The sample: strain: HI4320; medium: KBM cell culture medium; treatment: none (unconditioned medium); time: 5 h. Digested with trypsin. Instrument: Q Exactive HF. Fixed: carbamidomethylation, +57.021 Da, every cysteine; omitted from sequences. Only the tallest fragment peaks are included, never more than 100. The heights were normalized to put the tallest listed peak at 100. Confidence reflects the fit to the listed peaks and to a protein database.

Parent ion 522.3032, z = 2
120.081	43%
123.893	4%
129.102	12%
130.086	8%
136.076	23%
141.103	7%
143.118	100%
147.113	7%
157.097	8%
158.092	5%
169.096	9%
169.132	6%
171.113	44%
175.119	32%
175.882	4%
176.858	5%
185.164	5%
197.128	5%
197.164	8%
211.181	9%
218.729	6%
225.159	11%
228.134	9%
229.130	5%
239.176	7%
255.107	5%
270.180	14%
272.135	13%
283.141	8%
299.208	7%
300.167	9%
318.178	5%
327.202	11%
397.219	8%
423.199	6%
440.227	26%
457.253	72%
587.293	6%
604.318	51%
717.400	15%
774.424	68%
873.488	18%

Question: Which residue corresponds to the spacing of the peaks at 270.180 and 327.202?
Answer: A residue mass of 57.021, that of glycine (G), matches the observed gap of 57.022.

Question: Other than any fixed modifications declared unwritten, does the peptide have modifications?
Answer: No, none.

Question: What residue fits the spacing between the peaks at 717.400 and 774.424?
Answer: With a residue mass of 57.021, glycine (G) matches the gap of 57.024.

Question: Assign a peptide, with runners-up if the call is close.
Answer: {"GIVGLFPANR": "99%"}

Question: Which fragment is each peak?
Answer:
120.08,imm F
129.10,int. VG-28
141.10,int. PA-28
143.12,a(2)
157.10,int. VG
158.09,y(1)-17
169.10,int. PA
171.11,b(2)
175.12,y(1)
270.18,b(3)
272.14,y(2)-17
283.14,int. PAN
299.21,a(4)
318.18,int. GLF
327.20,b(4)
440.23,y(4)-17
457.25,y(4)
587.29,y(5)-17
604.32,y(5)
717.40,y(6)
774.42,y(7)
873.49,y(8)